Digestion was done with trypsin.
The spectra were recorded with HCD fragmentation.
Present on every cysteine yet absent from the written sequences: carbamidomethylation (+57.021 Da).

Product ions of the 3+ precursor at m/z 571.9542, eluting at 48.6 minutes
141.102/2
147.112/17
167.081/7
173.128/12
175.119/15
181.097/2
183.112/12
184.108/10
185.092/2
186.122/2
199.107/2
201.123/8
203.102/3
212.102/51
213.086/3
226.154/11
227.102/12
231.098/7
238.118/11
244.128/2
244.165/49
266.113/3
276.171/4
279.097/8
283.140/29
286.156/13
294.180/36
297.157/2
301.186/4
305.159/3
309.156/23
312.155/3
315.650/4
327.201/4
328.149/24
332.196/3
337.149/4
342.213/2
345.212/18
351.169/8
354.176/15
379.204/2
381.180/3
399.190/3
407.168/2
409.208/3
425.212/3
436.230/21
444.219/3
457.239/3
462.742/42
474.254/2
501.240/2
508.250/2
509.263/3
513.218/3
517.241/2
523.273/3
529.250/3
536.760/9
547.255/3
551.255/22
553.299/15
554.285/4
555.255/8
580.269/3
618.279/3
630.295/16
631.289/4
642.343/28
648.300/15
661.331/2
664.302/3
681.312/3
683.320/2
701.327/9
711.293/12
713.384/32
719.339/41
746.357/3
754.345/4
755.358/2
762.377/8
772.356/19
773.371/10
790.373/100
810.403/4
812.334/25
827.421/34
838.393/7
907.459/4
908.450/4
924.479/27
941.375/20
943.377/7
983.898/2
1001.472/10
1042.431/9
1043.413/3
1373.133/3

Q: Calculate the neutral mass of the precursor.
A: 1712.841 Da, from (m/z − 1.00728) × 3.

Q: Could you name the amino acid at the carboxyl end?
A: The residue is lysine (K).

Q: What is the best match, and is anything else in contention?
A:
  KGEMTTAAPNAAPETPK [confident]

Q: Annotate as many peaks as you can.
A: 147.112 -> y1, 181.097 -> TP-H2O internal, 184.108 -> PN-CO internal, 185.092 -> TT-H2O internal, 186.122 -> b2, 199.107 -> TP internal, 203.102 -> TT internal, 212.102 -> PN internal, 213.086 -> ET-H2O internal, 226.154 -> y2-H2O, 227.102 -> PE internal, 231.098 -> ET internal, 244.128 -> TAA internal, 244.165 -> y2, 283.140 -> APN internal, 286.156 -> y5++, 297.157 -> b3-H2O, 315.650 -> b6-H2O++, 327.201 -> y3-H2O, 328.149 -> PET internal, 345.212 -> y3, 351.169 -> b7-H2O++, 354.176 -> AAPN internal, 399.190 -> APET internal, 444.219 -> b9++, 462.742 -> y9++, 474.254 -> y4, 501.240 -> b10++, 529.250 -> b5-H2O, 536.760 -> b11++, 547.255 -> b5, 553.299 -> y5-H2O, 554.285 -> y5-NH3, 580.269 -> PNAAPE internal, 630.295 -> b6-H2O, 642.343 -> y6, 648.300 -> b6, 701.327 -> b7-H2O, 713.384 -> y7, 719.339 -> b7, 762.377 -> a8, 772.356 -> b8-H2O, 790.373 -> b8, 810.403 -> y8-NH3, 827.421 -> y8, 907.459 -> y9-NH3, 924.479 -> y9, 1001.472 -> b10

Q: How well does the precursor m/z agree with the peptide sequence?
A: The m/z calculates to 571.9541, so the error is +0.3 ppm.

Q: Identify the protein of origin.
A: FecR protein domain-containing protein (B9G79_06095, A0A1Z3N6U7, Bdellovibrio bacteriovorus), residues 178 to 194.